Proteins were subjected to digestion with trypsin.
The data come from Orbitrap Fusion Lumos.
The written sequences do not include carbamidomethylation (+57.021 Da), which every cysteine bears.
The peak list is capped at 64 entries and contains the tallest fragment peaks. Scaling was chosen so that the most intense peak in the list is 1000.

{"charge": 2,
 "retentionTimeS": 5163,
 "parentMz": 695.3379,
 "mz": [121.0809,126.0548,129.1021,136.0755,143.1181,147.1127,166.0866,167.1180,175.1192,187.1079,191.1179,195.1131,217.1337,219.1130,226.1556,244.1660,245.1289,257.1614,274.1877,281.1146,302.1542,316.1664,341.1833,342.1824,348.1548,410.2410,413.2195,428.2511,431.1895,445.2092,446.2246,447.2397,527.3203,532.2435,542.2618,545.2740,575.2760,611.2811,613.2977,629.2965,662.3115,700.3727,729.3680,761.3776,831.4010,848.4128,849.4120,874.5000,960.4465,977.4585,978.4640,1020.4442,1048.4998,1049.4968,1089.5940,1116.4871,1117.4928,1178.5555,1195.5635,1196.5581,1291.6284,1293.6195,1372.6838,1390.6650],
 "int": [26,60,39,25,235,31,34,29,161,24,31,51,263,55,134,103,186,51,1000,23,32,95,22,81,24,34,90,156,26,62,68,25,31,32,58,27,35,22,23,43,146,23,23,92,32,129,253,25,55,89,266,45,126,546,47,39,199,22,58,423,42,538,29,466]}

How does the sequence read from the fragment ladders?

Precursor m/z 695.3379 at 2+ works out to 1388.661 Da neutral mass.

y-ion ladder, read starting at the C-terminus, from H2O plus a proton (19.018):
y1 175.1192: +156.1014 = R
y2 274.1877: +99.0685 = V
y? 575.2760: +301.0883 = a gap consistent with D + W
y? 662.3115: +87.0355 = S
y? 761.3776: +99.0661 = V
y? 848.4128: +87.0352 = S
y? 977.4585: +129.0457 = E
y? 1048.4998: +71.0413 = A
y? 1195.5635: +147.0637 = F
How far from the last y ion to MH+? 194.11 = a mass that would fit P + P

In the b series, reading runs from the N-terminus and begins at a proton (1.007):
b2 195.1131: +194.1058 = a mass that would fit P + P
b3 342.1824: +147.0693 = F
b4 413.2195: +71.0371 = A
b5 542.2618: +129.0423 = E
b6 629.2965: +87.0347 = S
b? 1116.4871: +487.1906 = a stretch that the mass alone does not identify
Gap from the last b ion to MH+ - H2O: 255.17 = a gap consistent with R + V

These singly charged ions give only part of the sequence: (194.1058 Da)FAESVS(301.0883 Da)VR.

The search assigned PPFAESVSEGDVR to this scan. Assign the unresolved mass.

- PP: calculated 194.106, observed 194.1058
- EGD: calculated 301.091, observed 301.0883
The whole peptide comes to 1388.657 Da, against 1388.661 measured.

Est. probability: 0.99
Interpreted peaks: 167.1180 a2 | 175.1192 y1 | 195.1131 b2 | 257.1614 y2-17 | 274.1877 y2 | 316.1664 int PFA | 342.1824 b3 | 348.1548 int FAE | 413.2195 b4 | 445.2092 int PFAE | 532.2435 int PFAES | 542.2618 b5 | 575.2760 y5 | 611.2811 b6-18 | 629.2965 b6 | 662.3115 y6 | 761.3776 y7 | 848.4128 y8 | 977.4585 y9 | 1048.4998 y10 | 1116.4871 b11 | 1195.5635 y11